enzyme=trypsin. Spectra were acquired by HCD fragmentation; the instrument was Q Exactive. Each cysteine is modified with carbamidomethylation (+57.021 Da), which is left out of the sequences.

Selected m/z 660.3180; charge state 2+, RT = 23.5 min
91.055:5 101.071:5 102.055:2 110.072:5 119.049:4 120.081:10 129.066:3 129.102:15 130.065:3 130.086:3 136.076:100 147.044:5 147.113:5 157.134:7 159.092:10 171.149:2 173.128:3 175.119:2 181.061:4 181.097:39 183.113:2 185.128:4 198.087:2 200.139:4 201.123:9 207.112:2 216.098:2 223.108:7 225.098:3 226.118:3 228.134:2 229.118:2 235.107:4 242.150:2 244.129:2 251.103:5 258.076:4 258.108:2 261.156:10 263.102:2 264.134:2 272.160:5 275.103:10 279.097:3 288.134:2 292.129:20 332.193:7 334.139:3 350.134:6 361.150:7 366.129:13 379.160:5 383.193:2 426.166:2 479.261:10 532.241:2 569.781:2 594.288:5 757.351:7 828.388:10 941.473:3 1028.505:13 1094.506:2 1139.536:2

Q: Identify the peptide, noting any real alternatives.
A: YQSLAYN(deam)FANK (confidence 99%)

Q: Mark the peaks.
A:
- 136.076: immonium Y
- 292.129: b2
- 129.102: y1-H2O
- 1028.505: y9
- 120.081: immonium F
- 275.103: b2-NH3
- 479.261: y4
- 261.156: y2
- 828.388: y7
- 201.123: internal SL
- 157.134: internal LA-CO
- 332.193: y3
- 361.150: b3-H2O
- 757.351: y6
- 350.134: internal AYN(deam)
- 147.113: y1
- 379.160: b3
- 101.071: immonium Q
- 251.103: internal YN(deam)-CO
- 594.288: y5
- 272.160: internal SLA
- 235.107: internal AY
- 185.128: internal LA
- 130.086: y1-NH3
- 941.473: y8
- 279.097: internal YN(deam)
- 334.139: internal N(deam)FA
- 173.128: internal SL-CO
- 244.129: y2-NH3
- 569.781: y10-H2O++
- 216.098: internal QS
- 198.087: internal QS-H2O
- 426.166: internal YN(deam)F
- 263.102: internal N(deam)F
- 264.134: a2
- 183.113: internal SL-H2O
- 1139.536: y10-NH3
- 207.112: internal AY-CO

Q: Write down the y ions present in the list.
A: y1, y2, y3, y4, y5, y6, y7, y8 and y9.

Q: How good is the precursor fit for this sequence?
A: Theoretical m/z = 660.3170, thus error = +1.6 ppm.

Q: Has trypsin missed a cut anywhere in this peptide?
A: The peptide contains none.